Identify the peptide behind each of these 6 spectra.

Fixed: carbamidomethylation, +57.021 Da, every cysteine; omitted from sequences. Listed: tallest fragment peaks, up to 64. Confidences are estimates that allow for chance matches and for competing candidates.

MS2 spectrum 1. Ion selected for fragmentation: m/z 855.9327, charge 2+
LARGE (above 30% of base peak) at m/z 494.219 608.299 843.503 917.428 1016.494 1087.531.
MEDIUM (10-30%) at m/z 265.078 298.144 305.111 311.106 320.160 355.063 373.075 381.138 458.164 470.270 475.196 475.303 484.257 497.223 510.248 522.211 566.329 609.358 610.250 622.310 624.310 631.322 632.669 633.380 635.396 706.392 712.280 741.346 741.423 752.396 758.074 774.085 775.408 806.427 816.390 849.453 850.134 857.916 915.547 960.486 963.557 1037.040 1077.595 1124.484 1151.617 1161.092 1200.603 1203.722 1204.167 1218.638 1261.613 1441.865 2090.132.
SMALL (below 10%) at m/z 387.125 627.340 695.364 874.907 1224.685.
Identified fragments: y9 at 1016.49, y8 at 917.43, y10 at 1087.53, b5-NH3 at 494.22, y11 at 1200.60, b4-NH3 at 381.14, int(PDLLAV) at 609.36, int(VGY) at 320.16, b7 at 695.36
Call: ANPDLLAVGYGNFGFR
Confidence: 90%
Molecular formula: C79H115N21O22 | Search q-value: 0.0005 | Neutral mass: 1709.851 Da

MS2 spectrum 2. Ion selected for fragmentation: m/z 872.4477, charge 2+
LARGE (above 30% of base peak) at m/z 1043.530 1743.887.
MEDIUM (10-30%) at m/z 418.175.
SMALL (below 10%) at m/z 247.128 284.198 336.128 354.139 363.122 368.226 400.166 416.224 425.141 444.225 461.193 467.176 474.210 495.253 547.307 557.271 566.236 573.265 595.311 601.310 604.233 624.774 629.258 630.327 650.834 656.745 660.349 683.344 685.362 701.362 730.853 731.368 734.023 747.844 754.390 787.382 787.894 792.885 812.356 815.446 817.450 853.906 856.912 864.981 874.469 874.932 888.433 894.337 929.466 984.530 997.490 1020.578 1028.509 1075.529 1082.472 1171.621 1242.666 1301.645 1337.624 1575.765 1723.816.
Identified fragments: precursor at 1743.89, y10 at 1043.53, int(CEK) at 418.18, y14++ at 787.38, b5 at 573.27, b4 at 444.23, b6-H2O at 683.34, int(CEK-H2O) at 400.17, y8 at 815.45, y11 at 1171.62, y13++ at 730.85, y12++ at 650.83, b3 at 284.20, b8 at 929.47, b6 at 701.36
Call: AVLCEKPMGVNAAEVR
Confidence: 90%
Molecular formula: C73H126N22O23S2 | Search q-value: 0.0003 | Neutral mass: 1742.881 Da

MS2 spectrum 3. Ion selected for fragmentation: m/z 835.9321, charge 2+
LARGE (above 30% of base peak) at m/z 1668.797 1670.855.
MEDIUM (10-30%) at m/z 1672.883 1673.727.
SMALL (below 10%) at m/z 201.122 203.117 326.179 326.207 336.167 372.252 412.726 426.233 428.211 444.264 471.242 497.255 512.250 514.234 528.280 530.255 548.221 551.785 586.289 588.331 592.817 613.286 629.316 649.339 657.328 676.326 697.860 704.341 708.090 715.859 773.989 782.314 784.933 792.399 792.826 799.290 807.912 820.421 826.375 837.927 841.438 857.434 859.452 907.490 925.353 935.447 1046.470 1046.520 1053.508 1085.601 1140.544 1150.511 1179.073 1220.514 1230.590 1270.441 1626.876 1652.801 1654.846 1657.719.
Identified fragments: y6 at 588.33, b9 at 857.43, y11 at 1085.60, b14-NH3++ at 676.33, b6 at 586.29, b7 at 657.33, b15-H2O++ at 704.34
Call: GKADVDASLPEVEGGVK
Confidence: 90%
Molecular formula: C71H119N19O27 | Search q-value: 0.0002 | Neutral mass: 1669.850 Da

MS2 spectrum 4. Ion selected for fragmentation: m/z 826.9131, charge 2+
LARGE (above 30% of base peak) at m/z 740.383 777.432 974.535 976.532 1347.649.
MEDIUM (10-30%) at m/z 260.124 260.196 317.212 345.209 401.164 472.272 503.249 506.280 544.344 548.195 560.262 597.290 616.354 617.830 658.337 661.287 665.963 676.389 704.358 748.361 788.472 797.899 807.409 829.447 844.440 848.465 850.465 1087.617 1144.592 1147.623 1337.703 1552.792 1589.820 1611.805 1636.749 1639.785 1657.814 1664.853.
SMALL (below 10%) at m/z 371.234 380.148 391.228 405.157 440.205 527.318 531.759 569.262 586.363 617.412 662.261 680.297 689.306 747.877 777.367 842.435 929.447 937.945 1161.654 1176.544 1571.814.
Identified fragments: y9 at 974.54, y7 at 788.47, y5 at 544.34, b6-H2O at 661.29, y10 at 1087.62, b5-H2O at 548.20, b4-H2O at 401.16, y11++ at 617.83, y2 at 260.20, y5-NH3 at 527.32
Call: STETM(+15.99)IGEMINLGLK
Confidence: 90%
Molecular formula: C69H121N17O25S2 | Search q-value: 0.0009 | Neutral mass: 1651.812 Da

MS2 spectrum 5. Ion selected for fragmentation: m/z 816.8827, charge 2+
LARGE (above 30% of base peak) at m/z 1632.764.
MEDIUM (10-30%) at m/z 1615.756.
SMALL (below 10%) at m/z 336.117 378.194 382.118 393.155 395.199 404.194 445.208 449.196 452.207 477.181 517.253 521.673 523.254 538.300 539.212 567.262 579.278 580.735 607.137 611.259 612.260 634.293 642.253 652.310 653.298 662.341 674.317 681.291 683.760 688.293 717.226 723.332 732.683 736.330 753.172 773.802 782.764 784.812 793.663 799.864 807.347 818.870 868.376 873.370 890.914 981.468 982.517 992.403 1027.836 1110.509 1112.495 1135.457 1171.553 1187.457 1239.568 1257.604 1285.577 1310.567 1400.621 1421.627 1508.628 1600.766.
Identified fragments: precursor at 1632.76, b5 at 523.25, y10 at 1110.51, b6 at 652.31, b6-H2O at 634.29, y7-NH3 at 688.29, y9 at 981.47, b4 at 395.20, b11 at 1285.58, y5-H2O at 445.21, y13-NH3 at 1421.63
Call: HGSLQEYLQNDGGSK
Confidence: 90%
Molecular formula: C68H105N21O26 | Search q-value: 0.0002 | Neutral mass: 1631.751 Da

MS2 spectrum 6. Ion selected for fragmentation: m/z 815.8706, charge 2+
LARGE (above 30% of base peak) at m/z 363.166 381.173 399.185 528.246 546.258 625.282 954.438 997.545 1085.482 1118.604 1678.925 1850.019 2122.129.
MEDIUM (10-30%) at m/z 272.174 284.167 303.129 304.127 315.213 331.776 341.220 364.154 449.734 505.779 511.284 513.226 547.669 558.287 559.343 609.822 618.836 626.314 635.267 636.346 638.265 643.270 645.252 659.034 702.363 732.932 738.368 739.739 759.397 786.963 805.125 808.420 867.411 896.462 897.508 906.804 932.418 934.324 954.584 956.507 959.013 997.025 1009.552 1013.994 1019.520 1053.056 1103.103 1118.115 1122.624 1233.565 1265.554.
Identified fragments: y8 at 954.44, b5-H2O at 528.25, y9 at 1085.48, b4 at 399.19, b4-H2O at 381.17, b5 at 546.26, y5 at 625.28, y7 at 867.41, y6 at 738.37
Call: (-17.03)-QISSFMSEISDEFK
Confidence: 90%
Molecular formula: C72H107N15O26S | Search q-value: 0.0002 | Neutral mass: 1629.727 Da

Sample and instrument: This sample is of Mus musculus origin. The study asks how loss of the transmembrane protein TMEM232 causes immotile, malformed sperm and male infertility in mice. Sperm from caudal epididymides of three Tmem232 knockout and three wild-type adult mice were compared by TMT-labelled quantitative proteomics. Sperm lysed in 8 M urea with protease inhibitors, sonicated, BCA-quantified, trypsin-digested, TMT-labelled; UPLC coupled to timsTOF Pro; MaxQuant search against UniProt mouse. Enzyme used for proteolysis: trypsin. These spectra were measured on timsTOF Pro. Fragment m/z values are singly charged equivalents where a charge could be assigned, and as recorded otherwise.